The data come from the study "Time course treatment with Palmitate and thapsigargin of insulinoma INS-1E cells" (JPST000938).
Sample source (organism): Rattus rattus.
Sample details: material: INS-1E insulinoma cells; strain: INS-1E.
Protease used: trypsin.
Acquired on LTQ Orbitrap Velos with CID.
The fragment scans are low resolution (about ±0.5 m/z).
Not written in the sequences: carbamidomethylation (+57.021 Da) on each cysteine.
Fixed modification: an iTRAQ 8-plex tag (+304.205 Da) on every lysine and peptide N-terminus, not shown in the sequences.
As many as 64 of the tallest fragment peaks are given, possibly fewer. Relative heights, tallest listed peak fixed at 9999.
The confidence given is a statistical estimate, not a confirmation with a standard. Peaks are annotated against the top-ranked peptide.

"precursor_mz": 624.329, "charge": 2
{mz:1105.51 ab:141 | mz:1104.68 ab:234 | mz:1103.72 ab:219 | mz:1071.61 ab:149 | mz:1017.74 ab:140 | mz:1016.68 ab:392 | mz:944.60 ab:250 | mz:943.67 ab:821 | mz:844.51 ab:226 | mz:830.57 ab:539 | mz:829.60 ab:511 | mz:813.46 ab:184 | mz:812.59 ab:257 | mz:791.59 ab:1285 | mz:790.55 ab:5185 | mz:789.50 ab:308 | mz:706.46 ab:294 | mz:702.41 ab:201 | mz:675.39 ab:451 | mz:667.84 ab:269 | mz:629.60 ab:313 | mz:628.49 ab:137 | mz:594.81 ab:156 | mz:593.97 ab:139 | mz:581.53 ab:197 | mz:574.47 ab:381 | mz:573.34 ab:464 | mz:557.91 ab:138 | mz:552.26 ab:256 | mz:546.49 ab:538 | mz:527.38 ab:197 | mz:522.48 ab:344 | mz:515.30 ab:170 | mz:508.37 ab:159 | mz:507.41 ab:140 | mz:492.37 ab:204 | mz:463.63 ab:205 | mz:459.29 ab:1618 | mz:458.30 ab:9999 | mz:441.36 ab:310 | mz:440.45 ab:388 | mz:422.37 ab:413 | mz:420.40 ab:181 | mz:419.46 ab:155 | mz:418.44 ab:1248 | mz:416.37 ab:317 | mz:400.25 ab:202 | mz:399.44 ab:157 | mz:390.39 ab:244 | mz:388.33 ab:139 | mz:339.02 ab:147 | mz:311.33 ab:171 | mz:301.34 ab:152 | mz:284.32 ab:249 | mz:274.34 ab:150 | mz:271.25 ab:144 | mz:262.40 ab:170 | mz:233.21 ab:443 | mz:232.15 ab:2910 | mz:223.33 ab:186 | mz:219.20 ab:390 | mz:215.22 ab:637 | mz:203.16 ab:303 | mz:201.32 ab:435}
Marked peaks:
458.30 → y4
790.55 → b4
232.15 → y2
459.29 → y4 M+1
791.59 → b4 M+1
418.44 → b1
215.22 → y2-NH3
830.57 → y7
546.49 → b2
573.34 → y5
675.39 → b3
1016.68 → b6
440.45 → y4-H2O
812.59 → y7-H2O
390.39 → a1
702.41 → y6
419.46 → b1 M+1
1017.74 → b6 M+1
Putative IDs:
- LQEDPEGR [0.99]
Modified residues: only the fixed ones
Matched intensity: 70%
Bond coverage: 5 of 7